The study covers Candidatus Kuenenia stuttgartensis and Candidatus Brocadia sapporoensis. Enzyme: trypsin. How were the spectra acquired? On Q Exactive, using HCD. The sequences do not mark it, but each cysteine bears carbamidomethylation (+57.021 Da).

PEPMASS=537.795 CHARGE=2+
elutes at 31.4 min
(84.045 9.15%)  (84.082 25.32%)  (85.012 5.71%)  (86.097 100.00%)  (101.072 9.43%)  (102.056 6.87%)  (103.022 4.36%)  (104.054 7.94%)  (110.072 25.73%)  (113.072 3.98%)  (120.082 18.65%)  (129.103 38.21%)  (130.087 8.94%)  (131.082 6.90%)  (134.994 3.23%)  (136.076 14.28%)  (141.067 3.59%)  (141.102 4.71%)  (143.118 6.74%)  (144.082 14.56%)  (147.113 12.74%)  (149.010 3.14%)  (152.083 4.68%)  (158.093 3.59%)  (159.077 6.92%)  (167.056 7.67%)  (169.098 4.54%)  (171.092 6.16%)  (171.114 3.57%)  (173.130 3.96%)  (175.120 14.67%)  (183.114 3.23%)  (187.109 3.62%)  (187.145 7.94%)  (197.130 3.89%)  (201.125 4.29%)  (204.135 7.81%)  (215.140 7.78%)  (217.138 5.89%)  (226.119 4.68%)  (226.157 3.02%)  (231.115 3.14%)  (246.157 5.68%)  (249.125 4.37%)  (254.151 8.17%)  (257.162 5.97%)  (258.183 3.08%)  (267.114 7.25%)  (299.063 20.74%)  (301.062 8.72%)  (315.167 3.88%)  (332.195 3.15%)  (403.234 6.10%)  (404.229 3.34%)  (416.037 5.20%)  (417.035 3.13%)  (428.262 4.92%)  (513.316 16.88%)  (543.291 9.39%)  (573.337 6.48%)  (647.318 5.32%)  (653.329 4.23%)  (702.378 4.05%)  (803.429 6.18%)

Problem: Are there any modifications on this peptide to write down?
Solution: None.

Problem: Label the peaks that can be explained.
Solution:
- imm E-H2O, 84.045
- imm K-NH3, 84.082
- imm L/I, 86.097
- imm Q, 101.072
- imm E, 102.056
- y1-H2O, 129.103
- y1-NH3, 130.087
- a2, 131.082
- b2-H2O, 141.067
- y1, 147.113
- b2, 159.077
- y2-NH3, 187.109
- y2, 204.135
- b3-H2O, 254.151
- y3-NH3, 315.167
- y3, 332.195
- y4, 403.234
- y6, 573.337
- y7, 702.378
- y8, 803.429

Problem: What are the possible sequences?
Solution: GTLTEGLAQGK
Certainty: 0.99

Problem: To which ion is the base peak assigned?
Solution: You are looking at imm L/I at m/z 86.097, which corresponds to the immonium ion of leucine or isoleucine.

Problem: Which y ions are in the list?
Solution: y1, y2, y3, y4, y6, y7 and y8.

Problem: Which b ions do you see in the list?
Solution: b2.

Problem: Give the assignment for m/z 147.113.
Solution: Peak m/z 147.113 -> y1: the last residue (K), charge 1+.